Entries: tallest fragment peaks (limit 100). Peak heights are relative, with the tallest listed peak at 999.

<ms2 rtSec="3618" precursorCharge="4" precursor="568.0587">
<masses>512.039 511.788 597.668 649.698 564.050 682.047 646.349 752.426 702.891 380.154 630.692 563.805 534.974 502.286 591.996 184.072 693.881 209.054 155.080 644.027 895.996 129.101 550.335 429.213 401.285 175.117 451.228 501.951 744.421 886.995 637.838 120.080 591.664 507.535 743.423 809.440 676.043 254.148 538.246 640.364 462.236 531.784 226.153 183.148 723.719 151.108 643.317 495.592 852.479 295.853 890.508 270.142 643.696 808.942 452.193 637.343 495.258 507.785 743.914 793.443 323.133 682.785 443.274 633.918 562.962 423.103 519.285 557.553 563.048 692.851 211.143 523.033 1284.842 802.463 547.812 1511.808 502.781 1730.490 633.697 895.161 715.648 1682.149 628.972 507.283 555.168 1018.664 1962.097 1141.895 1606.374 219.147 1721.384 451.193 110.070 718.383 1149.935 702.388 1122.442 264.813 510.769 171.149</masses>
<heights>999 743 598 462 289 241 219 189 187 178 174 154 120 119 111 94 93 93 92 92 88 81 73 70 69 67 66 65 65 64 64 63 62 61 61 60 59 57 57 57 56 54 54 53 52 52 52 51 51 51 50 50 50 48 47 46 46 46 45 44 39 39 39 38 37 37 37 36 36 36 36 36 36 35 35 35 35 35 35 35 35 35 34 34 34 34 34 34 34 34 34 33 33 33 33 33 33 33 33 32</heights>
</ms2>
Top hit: [-17.0265]-QNPGVSTVVLGAYDLRRRER [confident]
Modified residues: cyclisation to pyroglutamate on the N-terminus; Molecular formula: C97H161N33O30; Error: -1.3 ppm; Protein's organism: Homo sapiens
Annotation:
175.117: y1
443.274: y6^2
295.853: y6^3
646.349: y10^2
702.891: y11^2
752.426: y12^2
501.951: y12^3
534.974: y13^3
852.479: y14^2
895.996: y15^2
597.668: y15^3
630.692: y16^3
649.698: y17^3
682.047: y18^3
511.788: y18^4
323.133: b3
380.154: b4
637.343: y10-H2O^2
637.838: y10-NH3^2
693.881: y11-H2O^2
743.423: y12-H2O^2
743.914: y12-NH3^2
793.443: y13-NH3^2
886.995: y15-H2O^2
209.054: b2-NH3
563.805: precursor-NH3^4
254.148: int(PGV)
502.286: y12^3+i
512.039: y18^4+i
564.050: precursor-NH3^4+i
744.421: y12-NH3^2+i

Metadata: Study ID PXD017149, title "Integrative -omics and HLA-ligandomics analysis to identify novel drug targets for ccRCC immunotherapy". The analysed material came from Homo sapiens. Recorded for this sample: material: tumor tissue; clinical group: clear cell renal cell carcinoma; extract: HLA class II peptides (Tü39 and L243 immunoprecipitation). Proteolytic digestion was not part of the sample preparation. Fragment spectra were generated by HCD and measured on LTQ Orbitrap.